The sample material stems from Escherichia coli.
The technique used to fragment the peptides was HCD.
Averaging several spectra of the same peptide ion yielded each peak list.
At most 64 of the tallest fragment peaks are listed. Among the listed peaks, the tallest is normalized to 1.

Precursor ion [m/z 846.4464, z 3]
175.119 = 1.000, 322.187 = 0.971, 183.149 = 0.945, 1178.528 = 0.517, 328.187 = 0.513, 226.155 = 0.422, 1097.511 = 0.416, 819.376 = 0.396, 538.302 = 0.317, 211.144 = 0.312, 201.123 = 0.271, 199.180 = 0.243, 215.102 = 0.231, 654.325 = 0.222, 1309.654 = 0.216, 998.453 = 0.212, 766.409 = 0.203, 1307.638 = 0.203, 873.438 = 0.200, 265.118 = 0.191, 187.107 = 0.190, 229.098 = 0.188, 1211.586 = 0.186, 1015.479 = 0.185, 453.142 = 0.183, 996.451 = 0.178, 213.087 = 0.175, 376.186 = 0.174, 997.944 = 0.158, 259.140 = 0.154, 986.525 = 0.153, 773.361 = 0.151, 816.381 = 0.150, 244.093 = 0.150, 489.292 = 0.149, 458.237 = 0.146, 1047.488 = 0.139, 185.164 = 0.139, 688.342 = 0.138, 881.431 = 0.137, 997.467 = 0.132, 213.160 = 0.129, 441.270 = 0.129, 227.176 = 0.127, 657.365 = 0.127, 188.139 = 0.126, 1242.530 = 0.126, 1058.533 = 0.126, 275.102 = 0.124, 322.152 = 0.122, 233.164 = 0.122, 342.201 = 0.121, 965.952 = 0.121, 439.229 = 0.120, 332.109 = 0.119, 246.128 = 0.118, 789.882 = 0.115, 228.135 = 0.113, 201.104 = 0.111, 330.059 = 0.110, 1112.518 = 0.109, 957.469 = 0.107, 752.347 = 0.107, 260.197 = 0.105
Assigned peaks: 175.119 is y1; 439.229 is y3; 538.302 is y4; 766.409 is y6; 881.431 is y7; 996.451 is y8; 1097.511 is y9; 1307.638 is y11; 654.325 is y11 2+; 259.140 is y2-NH3; 328.187 is internal LDV; 332.109 is internal TDD; 997.467 is y8 isotope
Hits:
  AQGVQLTAKLGYPITDDLDVYTR - fairly high
Formula: C113H181N29O37 | Theoretical neutral mass: 2536.3173 Da | Bonds covered: 8 of 22 | Order not fixed by the main ion series: A1-Y12, P13-I14, L18-D19, Y21-T22